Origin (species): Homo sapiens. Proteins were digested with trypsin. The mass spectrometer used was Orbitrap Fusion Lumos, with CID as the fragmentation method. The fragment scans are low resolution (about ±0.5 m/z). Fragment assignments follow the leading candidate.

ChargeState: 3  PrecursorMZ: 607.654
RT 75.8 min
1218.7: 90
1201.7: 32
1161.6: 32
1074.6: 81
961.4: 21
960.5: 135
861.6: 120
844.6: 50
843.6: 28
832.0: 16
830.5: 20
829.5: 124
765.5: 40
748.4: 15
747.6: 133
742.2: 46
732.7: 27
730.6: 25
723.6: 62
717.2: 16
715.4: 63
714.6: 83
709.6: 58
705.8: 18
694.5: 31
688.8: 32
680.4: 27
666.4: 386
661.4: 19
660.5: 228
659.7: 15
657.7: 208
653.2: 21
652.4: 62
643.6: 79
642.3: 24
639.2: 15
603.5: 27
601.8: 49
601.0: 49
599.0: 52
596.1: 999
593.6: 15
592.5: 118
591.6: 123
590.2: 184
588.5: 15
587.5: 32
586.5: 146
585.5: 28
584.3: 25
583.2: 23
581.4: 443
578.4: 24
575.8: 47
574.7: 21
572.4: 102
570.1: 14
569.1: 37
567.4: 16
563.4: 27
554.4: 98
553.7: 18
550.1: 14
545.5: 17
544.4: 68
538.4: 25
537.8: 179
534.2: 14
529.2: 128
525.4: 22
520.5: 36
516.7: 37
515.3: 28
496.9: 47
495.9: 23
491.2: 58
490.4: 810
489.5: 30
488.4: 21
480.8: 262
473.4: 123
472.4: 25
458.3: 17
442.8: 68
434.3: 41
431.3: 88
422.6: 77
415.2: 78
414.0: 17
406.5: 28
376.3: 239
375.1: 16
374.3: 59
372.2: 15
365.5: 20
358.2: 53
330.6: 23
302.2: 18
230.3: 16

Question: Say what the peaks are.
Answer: y1 +K[TMT6plex] 376.3; y2 +N 490.4; y3 +L 603.5; y4 +G 660.5; y5 +S 747.6; y5++ 374.3; y6 +N 861.6; y6++ 431.3; y7++ +M 496.9; b3 +[TMT6plex]-GAW 544.4; b5 +GN 715.4; b6 +N 829.5; b6++ 415.2; b7 +M 960.5; b7++ 480.8; b8 +N 1074.6; b8++ 537.8; b9 +S 1161.6; b9++ 581.4; b10 +G 1218.7; b11++ +L 666.4; y2-NH3 473.4; y3-H2O 585.5; y3-NH3 586.5; y6-H2O 843.6; y6-NH3 844.6; b9-H2O++ 572.4; b12-H2O++ 714.6; y2 isotope 491.2; b3 isotope 545.5; y3-NH3 isotope 587.5; y4 isotope 661.4; y5 isotope 748.4; b6 isotope 830.5; b7 isotope 961.4

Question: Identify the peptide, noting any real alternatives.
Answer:
  [TMT6plex]-GAWGNNMNSGLNK[TMT6plex]	99%